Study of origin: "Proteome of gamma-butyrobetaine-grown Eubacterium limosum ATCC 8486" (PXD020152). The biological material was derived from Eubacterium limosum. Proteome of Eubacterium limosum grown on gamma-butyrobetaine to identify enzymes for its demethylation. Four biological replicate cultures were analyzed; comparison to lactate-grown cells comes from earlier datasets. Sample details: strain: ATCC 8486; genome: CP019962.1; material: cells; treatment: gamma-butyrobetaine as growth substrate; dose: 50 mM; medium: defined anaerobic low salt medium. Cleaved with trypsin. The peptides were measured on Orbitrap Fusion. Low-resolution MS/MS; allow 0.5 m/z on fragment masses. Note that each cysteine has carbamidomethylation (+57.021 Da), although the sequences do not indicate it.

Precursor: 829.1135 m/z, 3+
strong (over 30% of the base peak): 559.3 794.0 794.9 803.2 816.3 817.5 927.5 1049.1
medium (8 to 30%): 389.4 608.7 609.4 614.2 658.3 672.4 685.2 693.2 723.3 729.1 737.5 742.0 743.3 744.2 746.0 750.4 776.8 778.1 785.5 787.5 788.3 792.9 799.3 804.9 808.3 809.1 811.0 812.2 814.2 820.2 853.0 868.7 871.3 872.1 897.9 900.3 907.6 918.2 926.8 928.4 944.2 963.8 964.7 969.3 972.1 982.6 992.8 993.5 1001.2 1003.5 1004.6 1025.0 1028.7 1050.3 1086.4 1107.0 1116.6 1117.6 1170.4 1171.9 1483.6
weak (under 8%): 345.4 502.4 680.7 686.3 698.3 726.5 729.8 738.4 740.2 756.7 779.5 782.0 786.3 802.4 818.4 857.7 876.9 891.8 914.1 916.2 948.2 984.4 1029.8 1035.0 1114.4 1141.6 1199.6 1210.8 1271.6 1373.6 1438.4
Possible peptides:
1. AMLQDIAALTGGQVISEEVGLELK - 99%
PTMs: none | Elemental formula: C108H185N27O37S | Theoretical neutral mass: 2484.3145 Da | Matched intensity: 25% | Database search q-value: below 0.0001 | Residues whose order the peaks leave open: A1-I6, A8-L9, G11-V14, E18-G20, E22-L23
Annotated peaks: b21++ = 1049.1, y5+ or b5+ = 559.3, b9+ = 927.5, b10+ = 1028.7, y7+ = 787.5, b20++ = 992.8, y9+ = 1003.5, b15++ = 742.0, b23++ = 1170.4, y10+ = 1116.6, b16++ = 785.5, y17++ = 872.1, b9+ isotope = 928.4, y10+ isotope = 1117.6, b6+ or y12++ = 672.4, y18++ = 907.6, y9+ isotope = 1004.6, b10+ isotope = 1029.8